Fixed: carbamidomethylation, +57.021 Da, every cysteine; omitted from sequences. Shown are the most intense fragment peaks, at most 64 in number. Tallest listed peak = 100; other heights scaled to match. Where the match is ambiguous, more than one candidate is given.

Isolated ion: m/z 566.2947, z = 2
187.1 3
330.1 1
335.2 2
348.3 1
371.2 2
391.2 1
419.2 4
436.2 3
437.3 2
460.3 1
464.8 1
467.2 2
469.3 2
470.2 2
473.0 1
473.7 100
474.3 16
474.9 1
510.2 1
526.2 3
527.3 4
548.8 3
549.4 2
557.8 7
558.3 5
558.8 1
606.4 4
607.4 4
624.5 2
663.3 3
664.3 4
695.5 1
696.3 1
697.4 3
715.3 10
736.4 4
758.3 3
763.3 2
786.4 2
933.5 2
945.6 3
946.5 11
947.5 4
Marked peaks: 335.2 (y3); 436.2 (y4); 606.4 (y6); 945.6 (y9); 473.7 (y9 2+); 187.1 (b2); 526.2 (b5); 419.2 (y4-NH3)
Peptide call: GEPLEGLTTSK, 90%
Chemical formula: C48H82N12O19
Theoretical neutral mass: 1130.5819 Da
Precursor mass error: -6.2 ppm
Matched intensity: 52%
Bonds covered: 4 of 10
Protein match: NAD-dependent epimerase/dehydratase domain-containing protein (AB1Y20_003681, A0AB34J5H8)
Residues: 337-347
Organism: Prymnesium parvum
Observed mass: 1130.575 Da

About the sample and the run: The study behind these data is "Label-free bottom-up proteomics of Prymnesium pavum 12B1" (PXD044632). The sample originates from Prymnesium parvum. Sample conditions: strain: 12B1; material: lyophilized cell pellet; extract: tryptic peptides (urea/SDS lysate). Digestion of the proteins employed trypsin. MS/MS on Orbitrap Fusion, fragmentation by CID. Fragments were measured at unit resolution, so match them within 0.5 m/z.